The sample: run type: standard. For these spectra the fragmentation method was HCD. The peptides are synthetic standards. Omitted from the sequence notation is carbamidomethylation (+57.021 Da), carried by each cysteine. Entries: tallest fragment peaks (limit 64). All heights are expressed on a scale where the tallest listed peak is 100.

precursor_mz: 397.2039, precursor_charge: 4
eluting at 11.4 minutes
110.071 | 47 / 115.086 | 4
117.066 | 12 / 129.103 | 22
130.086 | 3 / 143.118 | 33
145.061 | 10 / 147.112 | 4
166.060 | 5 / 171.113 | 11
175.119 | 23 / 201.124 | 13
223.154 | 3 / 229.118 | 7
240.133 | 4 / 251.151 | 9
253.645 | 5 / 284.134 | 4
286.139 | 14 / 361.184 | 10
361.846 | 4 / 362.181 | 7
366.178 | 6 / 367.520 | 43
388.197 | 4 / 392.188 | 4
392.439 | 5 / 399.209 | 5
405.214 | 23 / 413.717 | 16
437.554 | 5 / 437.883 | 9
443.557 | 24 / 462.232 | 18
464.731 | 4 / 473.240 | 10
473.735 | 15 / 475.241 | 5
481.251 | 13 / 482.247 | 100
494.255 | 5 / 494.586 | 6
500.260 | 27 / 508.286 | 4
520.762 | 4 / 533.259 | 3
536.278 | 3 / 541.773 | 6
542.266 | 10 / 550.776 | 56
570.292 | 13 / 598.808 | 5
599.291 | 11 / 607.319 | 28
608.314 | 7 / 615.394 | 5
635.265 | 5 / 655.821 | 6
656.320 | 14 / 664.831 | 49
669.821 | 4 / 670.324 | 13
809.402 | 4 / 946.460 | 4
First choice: SGLDLHHRAHTGER
Match probability: 99%
Modifications: none
Monoisotopic mass: 1584.7869 Da
Measured neutral mass: 1584.786 Da
Assignments:
110.071 | 47 imm(H) / 115.086 | 4 unassigned
117.066 | 12 a2 / 129.103 | 22 unassigned
130.086 | 3 unassigned / 143.118 | 33 GL-CO internal
145.061 | 10 b2 / 147.112 | 4 unassigned
166.060 | 5 unassigned / 171.113 | 11 GL internal
175.119 | 23 y1 / 201.124 | 13 LD-CO internal
223.154 | 3 LH-CO internal / 229.118 | 7 LD internal
240.133 | 4 b3-H2O / 251.151 | 9 LH internal
253.645 | 5 unassigned / 284.134 | 4 unassigned
286.139 | 14 GLD internal / 361.184 | 10 y3
361.846 | 4 unassigned / 362.181 | 7 unassigned
366.178 | 6 DLH internal / 367.520 | 43 y9³⁺
388.197 | 4 unassigned / 392.188 | 4 unassigned
392.439 | 5 unassigned / 399.209 | 5 unassigned
405.214 | 23 y10³⁺ / 413.717 | 16 y7²⁺
437.554 | 5 unassigned / 437.883 | 9 unassigned
443.557 | 24 y11³⁺ / 462.232 | 18 y4
464.731 | 4 unassigned / 473.240 | 10 y8-H2O²⁺
473.735 | 15 y8-NH3²⁺ / 475.241 | 5 unassigned
481.251 | 13 y12³⁺ / 482.247 | 100 y8²⁺
494.255 | 5 b9²⁺ / 494.586 | 6 unassigned
500.260 | 27 y13³⁺ / 508.286 | 4 unassigned
520.762 | 4 unassigned / 533.259 | 3 unassigned
536.278 | 3 unassigned / 541.773 | 6 y9-H2O²⁺
542.266 | 10 y9-NH3²⁺ / 550.776 | 56 y9²⁺
570.292 | 13 unassigned / 598.808 | 5 y10-NH3²⁺
599.291 | 11 y5 / 607.319 | 28 y10²⁺
608.314 | 7 unassigned / 615.394 | 5 unassigned
635.265 | 5 unassigned / 655.821 | 6 y11-H2O²⁺
656.320 | 14 y11-NH3²⁺ / 664.831 | 49 y11²⁺
669.821 | 4 unassigned / 670.324 | 13 y6
809.402 | 4 y7-NH3 / 946.460 | 4 y8-NH3